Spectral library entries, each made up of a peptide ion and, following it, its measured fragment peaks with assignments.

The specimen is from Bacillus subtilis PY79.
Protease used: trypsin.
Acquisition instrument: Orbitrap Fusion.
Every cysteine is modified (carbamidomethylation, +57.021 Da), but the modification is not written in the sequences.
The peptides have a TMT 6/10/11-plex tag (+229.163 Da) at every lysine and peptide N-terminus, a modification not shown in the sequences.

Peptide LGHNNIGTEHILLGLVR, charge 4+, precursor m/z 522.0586
110.07 824 imm. H
158.09 29 y1-NH3
175.12 165 y1
178.23 40
199.18 57 internal-IL-CO
200.14 32
221.10 34
223.16 42
227.18 40 internal-IL
229.09 39 internal-NN
230.17 64 tag ion
248.18 59
249.10 29 internal-EH-H2O
257.16 81 y2-NH3
259.27 136
267.11 45 internal-EH
284.20 91 internal-LLG
343.26 63 b1
369.29 30
397.18 40
397.28 34 internal-ILLG
400.28 294 b2
425.18 54 internal-GTEH
427.27 40 y4-NH3
444.29 324 y4
509.34 334 a3
515.30 36
537.34 426 b3
538.26 51
540.35 34 y5-NH3
557.38 580 y5
560.31 29
623.38 40 a4
651.38 470 b4
670.46 999 y6
720.40 90
737.43 208
748.40 108 b5-NH3
765.42 845 b5
783.55 374 y7
833.49 130
850.51 241 a6
878.51 287 b6
918.50 82 b7-NH3
920.61 203 y8
935.53 253 b7
1001.54 175
1018.56 419 b8-H2O
1036.58 139 b8
1042.74 58
1049.65 38 y9
1120.60 49
1130.58 76
1137.62 107 a9
1147.61 341 b9-H2O
1148.60 49 b9-NH3
1165.62 526 b9
1207.72 152 y11
1257.66 46
1274.68 194 a10
1284.66 33
1285.66 119 b10-NH3
1302.68 355 b10
1564.03 51
How sure: very strong, 99%

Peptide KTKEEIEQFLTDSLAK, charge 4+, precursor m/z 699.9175
120.08 71 imm. F
217.08 11 internal-TD
230.17 99 tag ion
248.18 23
259.27 276
315.26 17
343.26 10
351.31 16
376.28 131 y1
447.31 226 y2
489.36 13
558.34 11
560.40 57 y3
628.39 32
647.43 97 y4
659.47 15
744.45 15 y5-H2O
758.95 18
762.46 90 y5
772.55 24
798.50 11
832.48 10
837.01 18
845.50 17 y6-H2O
863.51 109 y6
976.59 17 y7
1024.66 12
1057.68 19
1145.70 12
1170.77 11
1174.78 33 b4
1241.81 79
1275.83 50 a5
1303.82 191 b5
1388.82 11
1388.91 34 a6
1416.91 111 b6
1516.88 14
1517.95 96
1545.94 489
1562.98 142
1635.96 12
1646.02 293 a8
1656.00 21 b8-H2O
1662.95 13
1674.01 999 b8
1776.06 61
1793.08 213 a9
1803.06 12 b9-H2O
1821.09 366 b9
1934.16 87 b10
2132.22 32 b12-H2O
2150.24 63 b12
2219.26 26 b13-H2O
How sure: very strong, 99%

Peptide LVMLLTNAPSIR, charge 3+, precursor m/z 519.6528
104.05 29 imm. M
120.08 39
123.04 19
123.08 27
159.09 23
169.09 17
175.12 109 y1
176.16 17
178.24 24
185.09 37 internal-PS
188.16 18
216.10 53 internal-TN
219.14 49
230.17 173 tag ion
247.20 20
248.18 480
255.12 17
259.27 569
261.09 20
270.16 30
271.15 18
280.17 23
287.14 19 internal-TNA
315.18 38
315.26 58 a1
343.26 174 b1
345.25 23
358.21 21 y3-NH3
375.24 71 y3
376.28 75
405.36 27
414.33 38 a2
442.32 481 b2
447.31 16
450.79 18
454.28 19 y4-H2O
455.26 125 y4-NH3
472.29 540 y4
477.33 17
526.30 17 y5-NH3
541.35 40
543.33 187 y5
545.37 67 a3
572.37 21
573.37 999 b3
599.12 24
640.34 57 y6-NH3
657.37 309 y6
658.46 117 a4
685.45 32
686.45 802 b4
714.39 24
741.39 87 y7-NH3
758.42 339 y7
799.53 167 b5
853.49 24 y8-H2O
854.48 43 y8-NH3
871.50 66 y8
882.57 73 b6-H2O
900.58 31 b6
938.59 21
951.59 53
967.63 21
1037.62 19
How sure: very strong, 99%

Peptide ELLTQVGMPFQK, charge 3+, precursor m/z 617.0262
101.07 60 imm. Q
104.05 63 imm. M
110.07 575
120.08 98 imm. F
174.06 34
176.16 45
212.10 43 internal-TQ-H2O
217.13 203 internal-PF-CO
223.16 42
226.12 37
230.11 34 internal-TQ
230.17 428 tag ion
245.13 81 internal-PF
248.18 209
251.15 66
259.27 999
331.22 34 a1
343.26 87
359.21 134 b1
362.18 76
376.28 500 y1
442.32 59
444.30 43 a2
472.30 366 b2
482.30 45
487.31 177 y2-NH3
504.34 514 y2
556.37 77
557.39 35 a3
561.36 34
585.38 480 b3
588.36 69
600.35 63
627.41 109
651.41 414 y3
668.42 407 b4-H2O
684.43 396
686.43 329 b4
689.41 41
703.39 75
703.46 100
717.40 147
727.47 159
748.46 977 y4
755.46 922
770.46 35
772.41 44
786.49 104 a5
790.42 37
796.48 250 b5-H2O
800.47 61
814.49 682 b5
826.54 106
830.49 38
854.53 891
885.56 41 a6
913.56 143 b6
936.52 82 y6
953.56 35 b7-NH3
956.58 36
970.58 500 b7
991.59 163
1101.62 37 b8
1691.97 38
How sure: very strong, 99%